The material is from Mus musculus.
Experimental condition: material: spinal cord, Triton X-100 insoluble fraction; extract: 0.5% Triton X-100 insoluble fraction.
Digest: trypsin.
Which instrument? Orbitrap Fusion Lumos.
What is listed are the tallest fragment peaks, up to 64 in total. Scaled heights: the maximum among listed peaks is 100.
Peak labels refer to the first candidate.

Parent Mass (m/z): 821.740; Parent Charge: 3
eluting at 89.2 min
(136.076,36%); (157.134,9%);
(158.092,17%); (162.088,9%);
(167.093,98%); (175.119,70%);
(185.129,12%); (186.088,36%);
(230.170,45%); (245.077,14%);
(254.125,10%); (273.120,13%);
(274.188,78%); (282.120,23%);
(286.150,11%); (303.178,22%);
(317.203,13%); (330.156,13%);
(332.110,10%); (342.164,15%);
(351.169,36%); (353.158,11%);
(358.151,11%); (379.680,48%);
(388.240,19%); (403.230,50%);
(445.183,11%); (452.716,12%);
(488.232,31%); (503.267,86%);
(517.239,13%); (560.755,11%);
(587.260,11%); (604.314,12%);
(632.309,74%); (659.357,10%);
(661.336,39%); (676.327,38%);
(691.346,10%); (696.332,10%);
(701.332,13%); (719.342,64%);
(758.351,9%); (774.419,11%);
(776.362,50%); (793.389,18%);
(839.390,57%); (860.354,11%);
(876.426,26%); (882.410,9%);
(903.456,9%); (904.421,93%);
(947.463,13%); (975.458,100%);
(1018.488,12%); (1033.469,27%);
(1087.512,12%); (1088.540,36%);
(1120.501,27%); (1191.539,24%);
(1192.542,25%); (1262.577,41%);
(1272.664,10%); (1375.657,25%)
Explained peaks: {"175.119": "y1 +R", "274.188": "y2 +V", "403.230": "y3 +E", "676.327": "y6 +ASD", "839.390": "y7 +Y", "1033.469": "y8 +H(cam)", "517.239": "y8++", "1120.501": "y9 +S", "560.755": "y9++", "1191.539": "y10 +A", "1262.577": "y11 +A", "1375.657": "y12 +L", "317.203": "b1 +(tmt)-S", "388.240": "b2 +A", "503.267": "b3 +D", "632.309": "b4 +E", "719.342": "b5 +S", "776.362": "b6 +G", "904.421": "b7 +Q", "975.458": "b8 +A", "1088.540": "b9 +L", "1272.664": "b11 +LA", "158.092": "y1-NH3", "330.156": "y6-NH3++", "701.332": "b5-H2O", "758.351": "b6-H2O", "604.314": "a4", "691.346": "a5", "876.426": "a7", "947.463": "a8", "157.134": "internal AL-CO", "185.129": "internal AL", "186.088": "internal GQ", "245.077": "internal DE", "254.125": "internal SH(cam)-CO", "273.120": "internal SGQ", "282.120": "internal SH(cam)", "332.110": "internal DES", "353.158": "internal ASH(cam)", "358.151": "internal H(cam)Y", "445.183": "internal SH(cam)Y", "136.076": "imm. Y", "230.170": "tag ion", "1192.542": "y10 M+1"}
First choice: (tmt)-SADESGQALLAASH(cam)YASDEVR - probable
Mods: a TMT 6/10/11-plex tag on the N-terminus and carbamidomethylation on H14
Theoretical neutral mass: 2462.1876 Da
Explained intensity: 76%
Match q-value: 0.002
Precursor neutral mass: 2462.198 Da
Order taken from the database: A16-D18